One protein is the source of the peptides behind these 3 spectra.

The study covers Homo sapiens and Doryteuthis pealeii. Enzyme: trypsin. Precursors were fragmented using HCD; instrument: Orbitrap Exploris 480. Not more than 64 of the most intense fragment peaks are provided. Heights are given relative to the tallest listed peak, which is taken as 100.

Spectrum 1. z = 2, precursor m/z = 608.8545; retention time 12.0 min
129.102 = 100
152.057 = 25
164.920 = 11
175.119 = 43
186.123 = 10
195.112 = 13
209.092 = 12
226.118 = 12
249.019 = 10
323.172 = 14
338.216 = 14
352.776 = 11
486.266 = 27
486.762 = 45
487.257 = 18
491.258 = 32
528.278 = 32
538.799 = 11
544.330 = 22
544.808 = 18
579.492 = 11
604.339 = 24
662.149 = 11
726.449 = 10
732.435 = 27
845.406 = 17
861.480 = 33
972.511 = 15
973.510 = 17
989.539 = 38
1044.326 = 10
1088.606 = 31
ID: KVQEKLSQTR (confidence 0.99)
Peak labels: y8-NH3++ 486.762, y1 175.119, y8 989.539, y7 861.480, y4 491.258, y9 1088.606, y8-H2O++ 486.266, y6 732.435, y5 604.339, y9++ 544.808, y8-NH3 isotope 973.510, y8-NH3 972.511, b3-H2O 338.216, b6 726.449

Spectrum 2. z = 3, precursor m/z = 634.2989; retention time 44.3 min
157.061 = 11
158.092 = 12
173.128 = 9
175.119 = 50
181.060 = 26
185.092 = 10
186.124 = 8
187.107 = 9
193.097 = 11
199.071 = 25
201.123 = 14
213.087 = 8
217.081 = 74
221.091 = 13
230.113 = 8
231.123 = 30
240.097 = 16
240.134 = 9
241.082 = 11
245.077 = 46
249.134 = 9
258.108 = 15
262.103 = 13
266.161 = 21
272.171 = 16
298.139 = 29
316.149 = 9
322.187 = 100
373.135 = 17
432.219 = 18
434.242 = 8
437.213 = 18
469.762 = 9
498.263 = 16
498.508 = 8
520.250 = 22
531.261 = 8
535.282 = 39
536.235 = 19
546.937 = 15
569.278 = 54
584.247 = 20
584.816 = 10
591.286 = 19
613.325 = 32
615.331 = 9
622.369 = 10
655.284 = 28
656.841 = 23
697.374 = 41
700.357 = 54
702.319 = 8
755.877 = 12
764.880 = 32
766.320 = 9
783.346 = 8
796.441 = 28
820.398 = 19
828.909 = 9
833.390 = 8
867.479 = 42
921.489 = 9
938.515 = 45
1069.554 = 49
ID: DEQESSGVMAAVKHQER (confidence 0.99)
Peak labels: a2 217.081, y13++ 700.357, y4 569.278, y1 175.119, y9 1069.554, b2 245.077, y8 938.515, y7 867.479, y5 697.374, y9++ 535.282, y11++ 613.325, y14++ 764.880, y6 796.441, y12++ 656.841, internal KH 266.161, y15-NH3++ 820.398, y3 432.219, b3 373.135, internal EQ-H2O 240.097, internal EQ 258.108, y1-NH3 158.092, y14-H2O++ 755.877, y10++ 584.816, y15++ 828.909, y8-NH3 921.489, y8++ 469.762, internal EQ-CO 230.113, y7++ 434.242

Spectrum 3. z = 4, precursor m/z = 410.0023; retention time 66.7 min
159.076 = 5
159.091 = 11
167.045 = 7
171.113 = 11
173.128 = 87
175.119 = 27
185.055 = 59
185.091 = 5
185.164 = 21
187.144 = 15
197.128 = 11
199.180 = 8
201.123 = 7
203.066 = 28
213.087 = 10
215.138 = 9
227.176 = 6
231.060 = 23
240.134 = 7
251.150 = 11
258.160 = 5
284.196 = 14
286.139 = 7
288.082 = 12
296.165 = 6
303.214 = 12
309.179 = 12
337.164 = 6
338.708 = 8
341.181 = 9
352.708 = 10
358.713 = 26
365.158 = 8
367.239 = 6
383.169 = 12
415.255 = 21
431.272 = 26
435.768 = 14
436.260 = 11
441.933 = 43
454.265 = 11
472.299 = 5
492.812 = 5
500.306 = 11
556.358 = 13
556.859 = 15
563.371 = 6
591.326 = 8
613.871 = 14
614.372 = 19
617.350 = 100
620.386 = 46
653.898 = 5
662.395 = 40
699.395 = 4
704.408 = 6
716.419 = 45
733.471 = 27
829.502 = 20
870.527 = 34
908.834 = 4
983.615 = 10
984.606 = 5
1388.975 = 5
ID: ITVPDKLHLGFIKR (confidence 0.99)
Peak labels: y5 620.386, y11+++ 441.933, y11++ 662.395, y7 870.527, y6 733.471, y1 175.119, y10++ isotope 614.372, a2 187.144, y9++ isotope 556.859, y7++ 435.768, y10++ 613.871, y9++ 556.358, y2 303.214, b2-H2O 197.128, internal PDKL 454.265, b9-H2O++ 500.306, y8 983.615, b2 215.138, internal PDK 341.181, internal PDKLH 591.326, y6++ 367.239, internal PDKLHL 704.408, y4 563.371

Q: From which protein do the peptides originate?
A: Myosin heavy chain V (MyoV, Q9U487, Doryteuthis pealeii).